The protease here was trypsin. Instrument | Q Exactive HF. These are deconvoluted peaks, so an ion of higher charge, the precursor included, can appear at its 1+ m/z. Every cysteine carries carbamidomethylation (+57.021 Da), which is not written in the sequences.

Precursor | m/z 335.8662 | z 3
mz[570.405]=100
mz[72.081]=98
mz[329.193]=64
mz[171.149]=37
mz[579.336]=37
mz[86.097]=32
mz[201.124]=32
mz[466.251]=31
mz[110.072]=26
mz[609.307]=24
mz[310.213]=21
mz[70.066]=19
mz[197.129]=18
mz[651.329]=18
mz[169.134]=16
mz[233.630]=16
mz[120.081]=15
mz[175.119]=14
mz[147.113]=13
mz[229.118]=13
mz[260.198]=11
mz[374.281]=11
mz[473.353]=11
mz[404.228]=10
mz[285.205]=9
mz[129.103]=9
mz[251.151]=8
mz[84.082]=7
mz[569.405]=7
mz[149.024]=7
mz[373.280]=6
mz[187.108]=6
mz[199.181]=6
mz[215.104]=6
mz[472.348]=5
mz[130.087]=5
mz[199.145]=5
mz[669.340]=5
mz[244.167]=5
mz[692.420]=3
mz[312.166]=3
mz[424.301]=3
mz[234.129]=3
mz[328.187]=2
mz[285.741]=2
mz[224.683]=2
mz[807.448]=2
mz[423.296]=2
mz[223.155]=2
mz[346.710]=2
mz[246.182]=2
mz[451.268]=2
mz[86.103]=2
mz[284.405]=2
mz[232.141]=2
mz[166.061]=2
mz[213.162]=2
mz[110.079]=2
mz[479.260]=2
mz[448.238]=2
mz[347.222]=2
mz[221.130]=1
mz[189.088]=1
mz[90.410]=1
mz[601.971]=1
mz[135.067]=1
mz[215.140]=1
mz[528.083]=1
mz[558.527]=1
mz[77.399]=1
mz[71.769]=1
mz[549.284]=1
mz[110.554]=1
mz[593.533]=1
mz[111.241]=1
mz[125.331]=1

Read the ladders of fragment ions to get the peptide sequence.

The uncharged mass of the precursor at m/z 335.8662 (3+) is 1004.577 Da.

y ladder as read from the C-terminus, with water plus a proton (19.018) as the base:
y1 175.119: +156.101 = R
y2 232.141: +57.022 = G
y3 329.193: +97.052 = P
y4 466.251: +137.058 = H
y5 579.336: +113.085 = L/I
y6 692.420: +113.084 = L/I
y7 807.448: +115.028 = D
From the end of the y ladder to the whole peptide (MH+): 198.14 = perhaps V + V

Sequence with mass gaps: <gap 198.14>DLLHPGR. I and L are not distinguished.

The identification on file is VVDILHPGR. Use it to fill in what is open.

198.14 Da is VV, whose residues add up to 198.137.
Whole peptide: calculated 1004.577 Da, measured 1004.577.

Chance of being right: 0.99
Explained peaks: y1 175.119, y2 232.141, y3 329.193, y4 466.251, y4++ 233.630, y5 579.336, y6 692.420, y6++ 346.710, y7 807.448, y7++ 404.228, b2 199.145, y3-NH3 312.166, y4-H2O 448.238, a2 171.149, VD-CO internal 187.108, DI-CO internal 201.124, VD internal 215.104, LH-CO internal 223.155, DI internal 229.118, LH internal 251.151, VDI internal 328.187, DILH internal 479.260, imm(P) 70.066, imm(V) 72.081, imm(L/I) 86.097, imm(H) 110.072